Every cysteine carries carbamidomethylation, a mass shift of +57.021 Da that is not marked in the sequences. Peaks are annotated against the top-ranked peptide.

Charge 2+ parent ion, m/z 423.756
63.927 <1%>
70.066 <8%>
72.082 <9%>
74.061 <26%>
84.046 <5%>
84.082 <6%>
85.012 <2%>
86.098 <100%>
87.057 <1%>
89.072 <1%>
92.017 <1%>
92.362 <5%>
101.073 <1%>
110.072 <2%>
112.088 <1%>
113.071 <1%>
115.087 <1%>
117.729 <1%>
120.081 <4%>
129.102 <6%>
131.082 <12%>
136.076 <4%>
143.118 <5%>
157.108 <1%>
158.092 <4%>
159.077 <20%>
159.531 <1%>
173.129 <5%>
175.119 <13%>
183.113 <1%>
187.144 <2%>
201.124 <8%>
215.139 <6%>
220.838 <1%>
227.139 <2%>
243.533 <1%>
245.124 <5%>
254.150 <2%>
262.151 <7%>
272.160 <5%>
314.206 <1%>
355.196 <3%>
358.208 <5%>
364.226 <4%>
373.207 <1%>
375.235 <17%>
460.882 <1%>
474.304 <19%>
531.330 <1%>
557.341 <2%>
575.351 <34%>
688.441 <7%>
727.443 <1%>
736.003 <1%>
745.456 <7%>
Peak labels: 175.119 = y1 | 262.151 = y2 | 375.235 = y3 | 474.304 = y4 | 575.351 = y5 | 688.441 = y6 | 745.456 = y7 | 159.077 = b2 | 272.160 = b3 | 373.207 = b4 | 157.108 = y1-H2O | 158.092 = y1-NH3 | 245.124 = y2-NH3 | 358.208 = y3-NH3 | 557.341 = y5-H2O | 727.443 = y7-H2O | 364.226 = y7-H2O++ | 254.150 = b3-H2O | 355.196 = b4-H2O | 74.061 = a1 | 131.082 = a2 | 173.129 = TV-CO internal | 183.113 = TV-H2O internal | 187.144 = LT-CO internal | 201.124 = TV internal | 215.139 = LT internal | 314.206 = LTV internal | 72.082 = imm V | 86.098 = imm L/I | 112.088 = imm R-NH3
Candidates:
1. TGLTVLSR: near certain
PTMs: none
Formula: C36H67N11O12
Calculated monoisotopic mass: 845.4971 Da
Cleavages seen: 7 of 7
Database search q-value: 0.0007
Protein: carbonyl reductase (NADPH) (DHCA, B5XGN3)
Location: 196-203
Precursor neutral mass: 845.497 Da

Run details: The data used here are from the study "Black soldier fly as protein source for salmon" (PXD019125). In terms of species, the sample is from Salmo salar. Sample details: material: skin mucus; time: 7 weeks of feeding. Protease used: trypsin. The peptide ions were fragmented by HCD; the mass spectrometer was Q Exactive.